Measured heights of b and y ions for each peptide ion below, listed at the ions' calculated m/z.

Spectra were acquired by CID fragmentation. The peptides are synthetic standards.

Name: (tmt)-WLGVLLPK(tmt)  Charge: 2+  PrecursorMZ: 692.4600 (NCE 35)
	mz[376.276]=16 = y1
	mz[416.250]=17 = b1
	mz[473.328]=100 = y2
	mz[529.334]=19 = b2
	mz[586.413]=32 = y3
	mz[685.423]=20 = b4
	mz[699.497]=8 = y4
	mz[798.508]=42 = b5
	mz[855.586]=23 = y6
	mz[911.592]=57 = b6
	mz[968.671]=18 = y7
	mz[1008.644]=5 = b7

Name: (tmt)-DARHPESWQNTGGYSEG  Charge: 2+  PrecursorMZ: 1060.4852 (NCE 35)
	mz[345.197]=30 = b1
	mz[416.234]=3 = b2
	mz[512.199]=2 = y5
	mz[569.220]=1 = y6
	mz[572.335]=23 = b3
	mz[604.804]=6 = b8^2
	mz[668.833]=10 = b9^2
	mz[670.268]=7 = y7
	mz[709.394]=29 = b4
	mz[725.855]=28 = b10^2
	mz[774.821]=2 = y14^2
	mz[776.379]=12 = b11^2
	mz[784.311]=5 = y8
	mz[804.889]=16 = b12^2
	mz[806.447]=4 = b5
	mz[833.400]=37 = b13^2
	mz[888.390]=21 = y16^2
	mz[912.369]=5 = y9
	mz[914.932]=38 = b14^2
	mz[935.490]=39 = b6
	mz[958.448]=15 = b15^2
	mz[1022.969]=100 = b16^2
	mz[1098.449]=4 = y10
	mz[1185.481]=4 = y11
	mz[1208.601]=18 = b8
	mz[1336.660]=21 = b9
	mz[1411.576]=21 = y13
	mz[1450.703]=11 = b10
	mz[1548.635]=7 = y14
	mz[1551.750]=1 = b11
	mz[1608.772]=2 = b12
	mz[1665.793]=2 = b13
	mz[1704.736]=4 = y15
	mz[1775.773]=48 = y16

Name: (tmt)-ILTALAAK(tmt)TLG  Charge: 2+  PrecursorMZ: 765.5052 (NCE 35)
	mz[343.254]=37 = b1
	mz[451.797]=2 = y7^2
	mz[456.338]=31 = b2
	mz[487.316]=3 = y8^2
	mz[537.840]=3 = y9^2
	mz[557.386]=24 = b3
	mz[594.382]=3 = y10^2
	mz[620.923]=99 = b8^2
	mz[628.423]=41 = b4
	mz[647.429]=26 = y4
	mz[671.447]=100 = b9^2
	mz[718.466]=74 = y5
	mz[727.989]=86 = b10^2
	mz[741.507]=53 = b5
	mz[789.503]=49 = y6
	mz[812.544]=33 = b6
	mz[883.581]=18 = b7
	mz[902.587]=37 = y7
	mz[973.624]=33 = y8
	mz[1074.672]=43 = y9
	mz[1187.756]=48 = y10
	mz[1240.839]=1 = b8

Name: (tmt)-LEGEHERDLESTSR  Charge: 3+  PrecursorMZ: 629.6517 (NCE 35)
	mz[262.151]=2 = y2
	mz[343.254]=7 = b1
	mz[363.199]=2 = y3
	mz[398.214]=8 = b5^2
	mz[450.231]=33 = y4
	mz[462.735]=4 = b6^2
	mz[472.297]=18 = b2
	mz[482.246]=22 = y8^2
	mz[529.318]=9 = b3
	mz[540.785]=12 = b7^2
	mz[546.768]=7 = y9^2
	mz[579.273]=6 = y5
	mz[598.299]=44 = b8^2
	mz[615.297]=100 = y10^2
	mz[654.841]=5 = b9^2
	mz[658.361]=40 = b4
	mz[679.818]=2 = y11^2
	mz[692.357]=25 = y6
	mz[708.329]=29 = y12^2
	mz[719.362]=47 = b10^2
	mz[762.878]=7 = b11^2
	mz[772.850]=11 = y13^2
	mz[795.420]=12 = b5
	mz[807.384]=17 = y7
	mz[813.402]=7 = b12^2
	mz[856.918]=25 = b13^2
	mz[924.462]=11 = b6
	mz[963.485]=1 = y8

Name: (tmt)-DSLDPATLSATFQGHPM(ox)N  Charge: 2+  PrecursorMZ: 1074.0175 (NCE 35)
	mz[345.197]=19 = b1
	mz[377.149]=7 = y3
	mz[432.229]=3 = b2
	mz[514.208]=1 = y4
	mz[545.313]=7 = b3
	mz[571.229]=7 = y5
	mz[660.340]=97 = b4
	mz[695.825]=1 = y13^2
	mz[699.288]=3 = y6
	mz[744.351]=1 = y14^2
	mz[757.393]=6 = b5
	mz[801.865]=6 = y15^2
	mz[828.430]=20 = b6
	mz[846.356]=12 = y7
	mz[858.406]=3 = y16^2
	mz[885.947]=26 = b15^2
	mz[901.923]=19 = y17^2
	mz[929.478]=10 = b7
	mz[934.473]=10 = b16^2
	mz[947.404]=6 = y8
	mz[1007.991]=100 = b17^2
	mz[1018.441]=4 = y9
	mz[1042.562]=90 = b8
	mz[1105.473]=6 = y10
	mz[1129.594]=6 = b9
	mz[1200.631]=7 = b10
	mz[1218.557]=4 = y11
	mz[1301.679]=10 = b11
	mz[1319.605]=3 = y12
	mz[1448.747]=7 = b12
	mz[1487.695]=45 = y14
	mz[1576.806]=7 = b13
	mz[1602.722]=3 = y15
	mz[1633.827]=7 = b14
	mz[1770.886]=14 = b15
	mz[1802.838]=12 = y17

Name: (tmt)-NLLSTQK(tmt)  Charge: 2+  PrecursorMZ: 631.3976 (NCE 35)
	mz[344.213]=52 = b1
	mz[376.276]=37 = y1
	mz[403.253]=1 = y5^2
	mz[457.297]=72 = b2
	mz[459.795]=2 = y6^2
	mz[504.334]=22 = y2
	mz[570.381]=67 = b3
	mz[605.382]=37 = y3
	mz[657.413]=23 = b4
	mz[692.414]=100 = y4
	mz[758.461]=14 = b5
	mz[805.498]=71 = y5
	mz[886.520]=26 = b6
	mz[918.582]=36 = y6

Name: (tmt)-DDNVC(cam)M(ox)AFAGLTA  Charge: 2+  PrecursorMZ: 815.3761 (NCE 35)
	mz[345.197]=22 = b1
	mz[432.245]=11 = y5
	mz[579.314]=5 = y6
	mz[650.351]=14 = y7
	mz[673.335]=8 = b4
	mz[797.386]=100 = y8
	mz[833.366]=5 = b5
	mz[957.417]=3 = y9
	mz[980.401]=5 = b6
	mz[1051.439]=14 = b7
	mz[1170.528]=3 = y11
	mz[1198.507]=30 = b8
	mz[1269.544]=19 = b9
	mz[1285.555]=8 = y12
	mz[1326.566]=11 = b10